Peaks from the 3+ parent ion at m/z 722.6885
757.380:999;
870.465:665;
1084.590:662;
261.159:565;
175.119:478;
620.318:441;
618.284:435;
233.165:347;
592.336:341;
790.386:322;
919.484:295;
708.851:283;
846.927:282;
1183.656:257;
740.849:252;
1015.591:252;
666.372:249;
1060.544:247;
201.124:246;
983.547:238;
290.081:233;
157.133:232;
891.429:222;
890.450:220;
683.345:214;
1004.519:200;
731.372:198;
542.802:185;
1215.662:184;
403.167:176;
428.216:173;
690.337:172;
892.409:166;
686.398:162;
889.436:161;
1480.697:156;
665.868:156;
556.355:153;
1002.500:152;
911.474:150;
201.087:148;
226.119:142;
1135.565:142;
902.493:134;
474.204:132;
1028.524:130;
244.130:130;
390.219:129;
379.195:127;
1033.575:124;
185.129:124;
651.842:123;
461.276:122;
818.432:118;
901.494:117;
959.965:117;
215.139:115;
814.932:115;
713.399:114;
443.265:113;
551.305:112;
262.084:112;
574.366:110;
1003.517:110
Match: IAC(cam)ELVDEGM(ox)ITKEEAVSR [firm, 99%]
Elemental formula: C89H152N24O34S2
Calculated monoisotopic mass: 2165.0344 Da
Explained intensity: 20%
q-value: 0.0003
Stretches of unproven order: I1-A2, C3-E4, D7-I11, E14-S18
Matched peaks: 175.119 = y1, 690.337 = y6, 818.432 = y7, 919.484 = y8, 1480.697 = y13, 740.849 = y13(2+), 790.386 = y14(2+), 846.927 = y15(2+), 185.129 = b2, 474.204 = b4, 708.851 = y13-64(2+), 814.932 = y15-64(2+), 157.133 = a2
Looks chimeric with: IFVTLLHAMKDR/2 at m/z 722.41, with 261.159 = b2, 461.276 = b4, 620.318 = y5, 757.380 = y6, 870.465 = y7, 983.547 = y8, 1084.590 = y9, 1183.656 = y10

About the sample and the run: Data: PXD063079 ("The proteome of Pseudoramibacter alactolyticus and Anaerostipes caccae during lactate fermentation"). Species listed for the study: Anaerostipes caccae and Pseudoramibacter alactolyticus. Conditions of this sample: material: cells; time: mid-exponential phase. Enzyme used for proteolysis: trypsin. The spectra come from Q Exactive, and fragmentation was by HCD.